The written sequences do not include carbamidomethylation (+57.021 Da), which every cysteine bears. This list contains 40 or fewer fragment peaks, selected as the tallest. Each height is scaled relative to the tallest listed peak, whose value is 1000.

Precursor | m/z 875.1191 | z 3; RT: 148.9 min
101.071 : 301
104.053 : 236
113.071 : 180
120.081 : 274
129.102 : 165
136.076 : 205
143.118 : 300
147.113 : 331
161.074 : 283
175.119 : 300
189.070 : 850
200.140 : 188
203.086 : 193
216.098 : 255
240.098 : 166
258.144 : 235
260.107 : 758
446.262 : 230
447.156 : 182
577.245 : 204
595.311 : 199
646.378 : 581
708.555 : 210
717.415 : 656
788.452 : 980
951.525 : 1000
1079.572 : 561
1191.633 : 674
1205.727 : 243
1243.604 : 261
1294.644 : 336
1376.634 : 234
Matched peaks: y1+ +K 147.11 | y4+ +GLE 446.26 | y6+ +SL 646.38 | y7+ +A 717.42 | y8+ +A 788.45 | y9+ +Y 951.53 | y10+ +Q 1079.57 | b2+ +GM 189.07 | b3+ +A 260.11 | b6+ +PYG 577.25 | y1-H2O+ 129.10 | y2-H2O+ 258.14 | y11-H2O++ 595.31 | a2+ 161.07 | int. MA 203.09 | int. SQ 216.10 | Imm-Q 101.07 | Imm-M 104.05 | Imm-Y 136.08
Leading candidate: GMAPYGPLAASSLLSQQYAASLGLEK
Est. probability: 90%
Modifications: none
Theoretical neutral mass: 2622.3363 Da
Mass error: -0.3 ppm
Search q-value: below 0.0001
Organism: Homo sapiens
Neutral mass: 2622.335 Da
Order not fixed by the main ion series: G1-M2, P4-G6, P7-Q16, S21-L22, G23-E25

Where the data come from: This sample is of Homo sapiens origin. Sample conditions: strain: U2OS; material: cells. The peptides come from proteins digested with trypsin. Measured on Q Exactive.